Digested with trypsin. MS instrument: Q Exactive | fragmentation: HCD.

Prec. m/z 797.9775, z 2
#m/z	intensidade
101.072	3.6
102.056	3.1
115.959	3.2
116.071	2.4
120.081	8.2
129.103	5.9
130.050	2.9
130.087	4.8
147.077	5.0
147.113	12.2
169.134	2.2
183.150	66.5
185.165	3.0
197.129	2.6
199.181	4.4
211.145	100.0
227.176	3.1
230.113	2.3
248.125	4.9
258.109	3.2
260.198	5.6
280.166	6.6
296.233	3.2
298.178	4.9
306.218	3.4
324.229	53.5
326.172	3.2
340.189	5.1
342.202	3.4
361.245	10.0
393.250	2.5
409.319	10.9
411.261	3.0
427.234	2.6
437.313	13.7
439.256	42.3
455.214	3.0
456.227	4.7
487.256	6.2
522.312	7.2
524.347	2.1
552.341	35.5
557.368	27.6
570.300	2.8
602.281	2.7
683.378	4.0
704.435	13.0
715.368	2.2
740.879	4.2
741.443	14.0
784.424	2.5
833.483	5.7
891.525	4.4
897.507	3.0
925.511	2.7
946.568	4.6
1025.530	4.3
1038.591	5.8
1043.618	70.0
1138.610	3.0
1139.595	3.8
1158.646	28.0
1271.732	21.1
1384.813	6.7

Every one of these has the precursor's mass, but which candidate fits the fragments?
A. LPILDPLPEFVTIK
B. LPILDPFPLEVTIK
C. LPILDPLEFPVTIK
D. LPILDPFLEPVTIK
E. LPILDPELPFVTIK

C; LPILDPLEFPVTIK. Matched b and y ion counts: 15 for A, 14 for B, 19 for C, 16 for D and 16 for E.

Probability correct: 99%
What each peak is: 102.056 (imm. E) | 120.081 (imm. F) | 129.103 (y1-H2O) | 130.087 (y1-NH3) | 147.113 (y1) | 169.134 (internal-PV-CO) | 183.150 (a2) | 197.129 (internal-PV) | 199.181 (internal-IL-CO) | 211.145 (b2) | 227.176 (internal-IL) | 260.198 (y2) | 280.166 (internal-PVT-H2O) | 296.233 (a3) | 298.178 (internal-PVT) | 306.218 (b3-H2O) | 324.229 (b3) | 326.172 (internal-LDP) | 340.189 (internal-PLE) | 342.202 (internal-ILD) | 361.245 (y3) | 409.319 (a4) | 411.261 (internal-PVTI) | 437.313 (b4) | 439.256 (internal-PILD) | 455.214 (internal-DPLE) | 487.256 (internal-PLEF) | 522.312 (y9²⁺) | 524.347 (a5) | 552.341 (b5) | 557.368 (y5) | 683.378 (internal-PLEFPV) | 704.435 (y6) | 741.443 (y13²⁺) | 833.483 (y7) | 891.525 (b8) | 946.568 (y8) | 1038.591 (b9) | 1043.618 (y9) | 1158.646 (y10) | 1271.732 (y11) | 1384.813 (y12)